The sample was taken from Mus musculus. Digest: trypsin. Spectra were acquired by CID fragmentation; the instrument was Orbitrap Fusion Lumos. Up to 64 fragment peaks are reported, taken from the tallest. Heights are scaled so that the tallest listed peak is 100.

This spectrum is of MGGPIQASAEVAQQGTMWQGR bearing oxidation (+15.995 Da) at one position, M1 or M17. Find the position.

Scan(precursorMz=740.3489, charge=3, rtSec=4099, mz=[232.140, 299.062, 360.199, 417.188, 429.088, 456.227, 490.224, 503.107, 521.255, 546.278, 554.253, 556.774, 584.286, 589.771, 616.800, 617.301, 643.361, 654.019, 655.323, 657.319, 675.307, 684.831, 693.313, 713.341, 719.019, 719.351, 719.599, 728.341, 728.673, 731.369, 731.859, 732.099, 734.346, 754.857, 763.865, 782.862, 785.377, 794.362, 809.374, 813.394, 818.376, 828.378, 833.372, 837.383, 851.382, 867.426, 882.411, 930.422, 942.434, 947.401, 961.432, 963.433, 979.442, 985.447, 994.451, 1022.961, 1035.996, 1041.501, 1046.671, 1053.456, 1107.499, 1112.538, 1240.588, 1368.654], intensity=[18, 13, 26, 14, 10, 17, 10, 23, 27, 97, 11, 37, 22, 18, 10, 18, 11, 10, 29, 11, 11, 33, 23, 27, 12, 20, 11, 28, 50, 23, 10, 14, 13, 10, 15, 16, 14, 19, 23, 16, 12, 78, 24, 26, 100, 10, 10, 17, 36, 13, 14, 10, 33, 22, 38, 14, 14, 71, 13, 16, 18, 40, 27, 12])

The site is M17, that is, MGGPIQASAEVAQQGTM(ox)WQGR. With the modification on M17 there is a fit to y7 at 851.382, b11 at 1041.501 and b12 at 1112.538; with it on M1 there is not.

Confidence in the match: near certain
Peak assignments: 232.140 y2 | 360.199 y3 | 546.278 y4 | 693.313 y5 | 794.362 y6 | 851.382 y7 | 979.442 y8 | 490.224 y8++ | 1107.499 y9 | 554.253 y9++ | 589.771 y10++ | 782.862 y14++ | 818.376 y15++ | 882.411 y16++ | 456.227 b5 | 584.286 b6 | 655.323 b7 | 813.394 b9 | 942.434 b10 | 1041.501 b11 | 1112.538 b12 | 1240.588 b13 | 1368.654 b14 | 833.372 y7-H2O | 417.188 y7-H2O++ | 961.432 y8-H2O | 809.374 y15-H2O++ | 719.019 parent-CH4SO+++ | 734.346 parent-H2O+++ | 719.351 parent-CH4SO+++ iso1